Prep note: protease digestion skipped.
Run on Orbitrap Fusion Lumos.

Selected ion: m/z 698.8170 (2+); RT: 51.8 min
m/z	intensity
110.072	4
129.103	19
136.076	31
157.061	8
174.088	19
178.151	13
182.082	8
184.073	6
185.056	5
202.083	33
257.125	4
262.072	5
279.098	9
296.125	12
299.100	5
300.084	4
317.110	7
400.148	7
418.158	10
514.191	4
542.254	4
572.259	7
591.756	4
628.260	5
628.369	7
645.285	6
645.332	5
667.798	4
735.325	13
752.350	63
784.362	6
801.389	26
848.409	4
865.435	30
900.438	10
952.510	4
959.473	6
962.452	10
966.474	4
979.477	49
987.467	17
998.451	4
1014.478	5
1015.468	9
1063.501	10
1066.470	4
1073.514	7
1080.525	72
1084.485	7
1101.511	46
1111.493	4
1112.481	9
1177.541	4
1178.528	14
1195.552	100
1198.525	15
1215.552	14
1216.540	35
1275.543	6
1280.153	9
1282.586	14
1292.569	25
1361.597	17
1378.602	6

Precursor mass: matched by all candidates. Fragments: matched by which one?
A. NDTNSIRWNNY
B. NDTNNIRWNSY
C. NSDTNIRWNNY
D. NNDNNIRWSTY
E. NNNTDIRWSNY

The answer is NSDTNIRWNNY, option C. b and y ions with a match: 10 for A, 4 for B, 16 for C, 3 for D and 6 for E.

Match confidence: 99%
Fragment ions: 182.082 y1 | 296.125 y2 | 752.350 y5 | 865.435 y6 | 979.477 y7 | 1080.525 y8 | 1195.552 y9 | 1282.586 y10 | 202.083 b2 | 317.110 b3 | 418.158 b4 | 645.285 b6 | 801.389 b7 | 987.467 b8 | 1101.511 b9 | 1215.552 b10 | 279.098 y2-NH3 | 735.325 y5-NH3 | 848.409 y6-NH3 | 962.452 y7-NH3 | 1063.501 y8-NH3 | 1177.541 y9-H2O | 1178.528 y9-NH3 | 184.073 b2-H2O | 185.056 b2-NH3 | 299.100 b3-H2O | 300.084 b3-NH3 | 400.148 b4-H2O | 514.191 b5-H2O | 628.260 b6-NH3 | 784.362 b7-NH3 | 1084.485 b9-NH3 | 542.254 b9-H2O^2 | 1198.525 b10-NH3 | 174.088 a2 | 959.473 a8 | 1073.514 a9 | 136.076 imm. Y